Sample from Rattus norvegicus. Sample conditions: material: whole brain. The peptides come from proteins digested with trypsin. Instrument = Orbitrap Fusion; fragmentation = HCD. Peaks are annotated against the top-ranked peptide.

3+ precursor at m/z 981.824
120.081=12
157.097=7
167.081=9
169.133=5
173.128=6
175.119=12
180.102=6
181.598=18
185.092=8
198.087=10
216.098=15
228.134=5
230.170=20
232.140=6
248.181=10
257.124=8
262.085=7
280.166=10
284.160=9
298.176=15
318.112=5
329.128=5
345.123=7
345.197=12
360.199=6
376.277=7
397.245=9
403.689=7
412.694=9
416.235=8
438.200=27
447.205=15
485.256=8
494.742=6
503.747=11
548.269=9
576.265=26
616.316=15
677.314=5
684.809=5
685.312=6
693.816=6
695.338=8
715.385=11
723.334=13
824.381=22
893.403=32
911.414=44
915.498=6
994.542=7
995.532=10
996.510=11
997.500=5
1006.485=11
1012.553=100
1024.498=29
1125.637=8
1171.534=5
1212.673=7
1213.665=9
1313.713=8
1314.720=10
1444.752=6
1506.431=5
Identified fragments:
175.12 → y(1)
232.14 → y(2)
360.20 → y(3)
616.32 → y(5)
715.39 → y(6)
915.50 → y(8)
1012.55 → y(9)
1125.64 → y(10)
1212.67 → y(11)
1313.71 → y(12)
1444.75 → y(13)
345.20 → b(1)
416.24 → b(2)
576.27 → b(3)
723.33 → b(4)
824.38 → b(5)
911.41 → b(6)
1024.50 → b(7)
1171.53 → b(8)
994.54 → y(9)-H2O
995.53 → y(9)-NH3
893.40 → b(6)-H2O
1006.49 → b(7)-H2O
548.27 → a(3)
695.34 → a(4)
157.10 → int. PS-CO
167.08 → int. PS-H2O
185.09 → int. PS
198.09 → int. NT-H2O
216.10 → int. NT
228.13 → int. VQ
257.12 → int. QQ
262.09 → int. M[Oxidation]N
280.17 → int. SLP-H2O
298.18 → int. SLP
397.25 → int. PSLV
120.08 → F immonium
230.17 → intact tag
1314.72 → y(12) iso1
First choice: [TMT6plex]-DAC[Carbamidomethyl]FTSLM[Oxidation]NTLMTSLPSLVQQQGR
P(correct): 0.99
Modified residues: a TMT 6/10/11-plex tag on the N-terminus, carbamidomethylation on C3 and oxidation on M8
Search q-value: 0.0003
Source protein: Neurochondrin (Ncdn, O35095)
Residues: 539-562
Organism: Rattus norvegicus
Observed mass: 2942.450 Da
Residues the ladder does not order: N9-L11, S17-L18